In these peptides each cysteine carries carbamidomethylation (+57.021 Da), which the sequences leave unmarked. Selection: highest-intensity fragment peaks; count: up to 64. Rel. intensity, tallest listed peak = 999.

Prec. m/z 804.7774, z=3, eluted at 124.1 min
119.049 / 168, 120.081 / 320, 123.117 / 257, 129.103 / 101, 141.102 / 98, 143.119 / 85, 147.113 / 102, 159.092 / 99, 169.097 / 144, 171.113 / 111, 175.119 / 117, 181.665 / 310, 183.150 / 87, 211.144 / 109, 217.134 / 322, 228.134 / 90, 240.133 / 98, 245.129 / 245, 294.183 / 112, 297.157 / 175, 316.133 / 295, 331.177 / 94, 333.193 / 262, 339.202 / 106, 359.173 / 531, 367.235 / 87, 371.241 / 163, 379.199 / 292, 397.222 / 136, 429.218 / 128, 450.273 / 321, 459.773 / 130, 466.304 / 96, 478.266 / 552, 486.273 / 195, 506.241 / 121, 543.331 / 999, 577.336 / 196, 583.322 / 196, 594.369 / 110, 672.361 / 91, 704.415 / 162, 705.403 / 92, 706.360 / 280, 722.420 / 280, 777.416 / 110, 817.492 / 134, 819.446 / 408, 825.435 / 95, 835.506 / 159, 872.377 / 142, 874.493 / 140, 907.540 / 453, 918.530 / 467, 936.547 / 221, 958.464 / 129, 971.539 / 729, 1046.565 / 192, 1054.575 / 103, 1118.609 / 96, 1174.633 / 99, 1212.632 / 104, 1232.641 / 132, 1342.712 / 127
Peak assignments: 543.331 y4+, 971.539 y8+, 478.266 b5-NH3+, 359.173 int. PFN, 907.540 y8-CH4SO+, 217.134 int. PF-CO, 120.081 F immonium, 316.133 int. PAM(+15.99), 379.199 b4-NH3+, 722.420 b8+, 333.193 y2+, 245.129 int. PF, 936.547 b10+, 577.336 b6-NH3+, 486.273 y8++, 704.415 b8-H2O+, 835.506 b9+, 169.097 int. PA, 874.493 y7+, 397.222 int. PLW, 817.492 b9-H2O+, 1232.641 y10+, 429.218 int. PAM(+15.99)I, 506.241 int. PFNF, 171.113 int. LG, 594.369 b6+, 211.144 int. PL, 339.202 b3+, 147.113 y1+, 129.103 y1-H2O+, 159.092 W immonium, 141.102 int. PA-CO, 466.304 int. PLGVV, 1118.609 y9+, 705.403 b8-NH3+, 228.134 int. VAG, 183.150 int. PL-CO, 367.235 int. PLGV, 143.119 int. LG-CO
Sequence: QPLGVVAGITPFNFPAM(+15.99)IPLWK
Confidence in the match: 99%
Alternative assignments: none
Chemical formula: C117H178N26O27S; Precursor mass error: +1.2 ppm; Cleavages seen: 12 of 21; Measured neutral mass: 2411.310 Da; Order not fixed by the main ion series: Q1-L3, G4-V6, A7-G8, P11-F12, A16-I18, P19-L20

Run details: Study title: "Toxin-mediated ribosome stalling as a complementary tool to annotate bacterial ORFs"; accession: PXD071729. Taxon: Mycobacterium tuberculosis H37Rv. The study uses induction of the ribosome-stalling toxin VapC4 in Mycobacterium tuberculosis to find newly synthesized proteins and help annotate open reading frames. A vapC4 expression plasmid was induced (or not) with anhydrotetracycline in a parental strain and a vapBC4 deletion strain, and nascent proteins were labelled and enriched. Cultures induced with anhydrotetracycline 36 h, labelled with azidohomoalanine 12 h; newly synthesized proteins captured on alkyne click-chemistry resin, on-column trypsin digestion; label-free LC-MS/MS on Orbitrap Eclipse. The proteins underwent trypsin digestion. MS/MS acquired on Orbitrap Eclipse.